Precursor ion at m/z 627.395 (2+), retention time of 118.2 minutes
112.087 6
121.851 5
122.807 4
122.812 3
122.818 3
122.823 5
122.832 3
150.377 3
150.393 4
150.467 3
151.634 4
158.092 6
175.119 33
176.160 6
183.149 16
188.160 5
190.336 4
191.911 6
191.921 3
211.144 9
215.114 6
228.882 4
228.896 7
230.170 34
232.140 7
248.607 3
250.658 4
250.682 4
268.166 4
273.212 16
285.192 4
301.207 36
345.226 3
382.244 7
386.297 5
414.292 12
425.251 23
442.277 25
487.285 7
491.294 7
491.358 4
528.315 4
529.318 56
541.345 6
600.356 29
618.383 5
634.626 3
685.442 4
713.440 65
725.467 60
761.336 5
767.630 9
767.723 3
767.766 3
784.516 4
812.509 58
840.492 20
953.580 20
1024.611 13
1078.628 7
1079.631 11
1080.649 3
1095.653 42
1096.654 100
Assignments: 112.087 R-NH3 immonium, 158.092 y1-NH3, 175.119 y1, 183.149 PI-CO internal, 211.144 PI internal, 215.114 y2-NH3, 230.170 whole tag, 232.140 y2, 268.166 PIG internal, 273.212 a1, 301.207 b1, 345.226 y3, 386.297 a2, 414.292 b2, 425.251 y4-NH3, 442.277 y4, 529.318 b3, 541.345 y5, 600.356 b4, 618.383 precursor-H2O++, 685.442 a5, 713.440 b5, 725.467 y7, 784.516 a6, 812.509 b6, 840.492 y8, 953.580 y9
Likeliest peptide: [TMT6plex]-AIDALVPIGR
How sure: confident, 99%
Modified residues: a TMT 6/10/11-plex tag on the N-terminus; Chemical formula: C54[13C]4H101N14[15N]O15; Calculated monoisotopic mass: 1252.7706 Da; Cleavages seen: 9 of 9; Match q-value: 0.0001; Species: Lacticaseibacillus rhamnosus

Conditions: Sample origin: Lacticaseibacillus rhamnosus. Experimental condition: strain: BS-Pro-8 (KCTC 15876BP); material: bacterial vesicles (extracellular vesicles and cell-derived vesicles, pooled); method: TMT 6-plex, nano-LC C18, Orbitrap Exploris 480; tmt channels: extracellular vesicles and cell-derived vesicles. Digestion was done with trypsin. Fragmentation was carried out by HCD.